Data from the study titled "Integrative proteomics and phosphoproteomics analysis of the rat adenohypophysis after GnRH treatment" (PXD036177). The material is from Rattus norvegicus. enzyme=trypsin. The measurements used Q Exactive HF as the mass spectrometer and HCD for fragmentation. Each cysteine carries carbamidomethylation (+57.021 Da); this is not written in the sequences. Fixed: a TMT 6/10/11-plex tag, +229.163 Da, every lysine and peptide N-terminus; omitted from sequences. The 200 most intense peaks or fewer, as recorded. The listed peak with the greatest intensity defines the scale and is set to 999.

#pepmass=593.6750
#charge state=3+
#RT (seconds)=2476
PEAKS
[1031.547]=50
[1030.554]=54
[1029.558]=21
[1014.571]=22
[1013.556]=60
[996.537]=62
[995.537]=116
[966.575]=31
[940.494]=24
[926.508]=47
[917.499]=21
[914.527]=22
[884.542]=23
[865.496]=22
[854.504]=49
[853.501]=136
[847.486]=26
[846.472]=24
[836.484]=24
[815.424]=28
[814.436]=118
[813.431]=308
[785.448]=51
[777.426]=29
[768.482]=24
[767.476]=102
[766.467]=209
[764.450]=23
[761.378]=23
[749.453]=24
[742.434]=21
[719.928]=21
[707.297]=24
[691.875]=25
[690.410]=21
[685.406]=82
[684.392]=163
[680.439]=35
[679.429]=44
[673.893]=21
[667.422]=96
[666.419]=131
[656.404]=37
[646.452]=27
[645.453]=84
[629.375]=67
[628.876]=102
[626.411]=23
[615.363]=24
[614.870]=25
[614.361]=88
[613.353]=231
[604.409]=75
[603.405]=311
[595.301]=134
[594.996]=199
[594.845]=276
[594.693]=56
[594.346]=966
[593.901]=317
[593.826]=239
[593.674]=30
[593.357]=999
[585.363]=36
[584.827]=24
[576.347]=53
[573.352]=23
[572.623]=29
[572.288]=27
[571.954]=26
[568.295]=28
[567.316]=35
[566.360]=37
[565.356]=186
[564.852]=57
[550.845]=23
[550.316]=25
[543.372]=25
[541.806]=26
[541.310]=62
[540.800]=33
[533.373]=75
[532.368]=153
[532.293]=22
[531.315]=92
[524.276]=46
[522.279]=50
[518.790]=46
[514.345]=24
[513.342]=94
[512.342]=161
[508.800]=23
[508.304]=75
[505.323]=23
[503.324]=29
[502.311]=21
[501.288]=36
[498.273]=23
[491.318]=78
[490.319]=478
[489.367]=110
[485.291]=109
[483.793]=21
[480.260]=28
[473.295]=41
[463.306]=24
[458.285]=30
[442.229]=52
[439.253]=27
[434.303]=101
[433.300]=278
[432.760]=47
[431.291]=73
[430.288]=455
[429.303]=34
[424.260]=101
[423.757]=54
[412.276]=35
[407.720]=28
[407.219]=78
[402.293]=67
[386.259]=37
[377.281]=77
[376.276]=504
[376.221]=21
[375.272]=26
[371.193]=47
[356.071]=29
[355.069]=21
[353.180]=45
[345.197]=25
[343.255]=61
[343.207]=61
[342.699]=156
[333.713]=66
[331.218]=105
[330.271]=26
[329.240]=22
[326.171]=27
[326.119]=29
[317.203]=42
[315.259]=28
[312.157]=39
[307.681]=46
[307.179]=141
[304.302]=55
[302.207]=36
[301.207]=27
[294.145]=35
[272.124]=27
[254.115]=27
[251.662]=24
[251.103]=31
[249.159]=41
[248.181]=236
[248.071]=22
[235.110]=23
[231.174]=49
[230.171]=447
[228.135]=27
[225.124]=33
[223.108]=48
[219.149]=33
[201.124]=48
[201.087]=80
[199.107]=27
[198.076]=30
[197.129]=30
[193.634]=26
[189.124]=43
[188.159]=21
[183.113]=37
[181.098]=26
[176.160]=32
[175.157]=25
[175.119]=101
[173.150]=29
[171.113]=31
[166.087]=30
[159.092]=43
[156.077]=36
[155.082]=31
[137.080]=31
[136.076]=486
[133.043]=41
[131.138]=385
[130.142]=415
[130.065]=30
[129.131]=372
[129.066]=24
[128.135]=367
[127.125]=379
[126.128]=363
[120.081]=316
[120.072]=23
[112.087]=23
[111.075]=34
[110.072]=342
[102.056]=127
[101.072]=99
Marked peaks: 376.276 y1 +K, 490.319 y2 +N, 603.405 y3 +L, 302.207 y3 2+, 766.467 y4 +Y, 853.501 y5 +S, 966.575 y6 +L, 483.793 y6 2+, 317.203 b1 +S, 485.291 b3 +PA, 613.353 b4 +Q, 684.392 b5 +A, 813.431 b6 +E, 926.508 b7 +L, 1013.556 b8 +S, 473.295 y2-NH3, 836.484 y5-NH3, 995.537 b8-H2O, 386.259 a2, 593.674 precursor 3+, 442.229 internal-QAEL, 101.072 immonium Q, 102.056 immonium E, 136.076 immonium Y, 230.171 tag ion, 126.128 reporter, 127.125 reporter, 128.135 reporter, 129.131 reporter, 130.142 reporter, 131.138 reporter, 137.080 immonium Y 13C, 231.174 tag ion 13C, 377.281 y1 13C, 491.318 y2 13C, 604.409 y3 13C, 614.361 b4 13C, 615.363 b4 13C2, 767.476 y4 13C, 768.482 y4 13C2, 814.436 b6 13C, 854.504 y5 13C, 996.537 b8-H2O 13C
Assignment: SPAQAELSYLNK
Certainty: very strong, 99%
Also possible: -
Modifications: only the fixed ones; Formula: C74[13C]8H133N17[15N]2O24; Theoretical neutral mass: 1777.9980 Da; Intensity explained: 39%; Cleavages seen: 10 of 11; Protein's organism: Rattus norvegicus; Neutral mass: 1778.003 Da